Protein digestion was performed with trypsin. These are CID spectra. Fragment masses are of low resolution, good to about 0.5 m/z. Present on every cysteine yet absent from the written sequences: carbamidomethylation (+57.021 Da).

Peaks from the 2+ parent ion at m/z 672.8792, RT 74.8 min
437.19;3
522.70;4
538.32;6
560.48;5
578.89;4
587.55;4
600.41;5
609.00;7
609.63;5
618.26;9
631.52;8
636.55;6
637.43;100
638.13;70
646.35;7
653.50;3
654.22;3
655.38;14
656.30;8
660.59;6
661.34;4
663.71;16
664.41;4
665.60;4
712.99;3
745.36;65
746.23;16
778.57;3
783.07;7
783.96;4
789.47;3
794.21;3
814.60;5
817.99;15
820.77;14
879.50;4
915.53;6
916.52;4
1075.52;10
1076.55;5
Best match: LGVCTDVLNLLK
Posterior probability: 0.99
Next best: none in contention
Modifications: only the fixed ones; Molecular formula: C59H105N15O18S; Calculated mass: 1343.7483 Da; Share of listed intensity explained: 33%; Cleavages seen: 5 of 11; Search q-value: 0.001; Observed mass: 1343.744 Da; Residues whose order the peaks leave open: L1-V3, L8-K12
Annotated peaks:
437.19;3 none
522.70;4 none
538.32;6 y9^2
560.48;5 none
578.89;4 none
587.55;4 none
600.41;5 y5
609.00;7 none
609.63;5 none
618.26;9 a6
631.52;8 none
636.55;6 none
637.43;100 none
638.13;70 none
646.35;7 b6
653.50;3 none
654.22;3 none
655.38;14 none
656.30;8 none
660.59;6 none
661.34;4 none
663.71;16 precursor-H2O^2
664.41;4 none
665.60;4 none
712.99;3 none
745.36;65 b7
746.23;16 b7 isotope
778.57;3 none
783.07;7 none
783.96;4 none
789.47;3 none
794.21;3 none
814.60;5 y7
817.99;15 none
820.77;14 none
879.50;4 none
915.53;6 y8
916.52;4 y8 isotope
1075.52;10 y9
1076.55;5 y9 isotope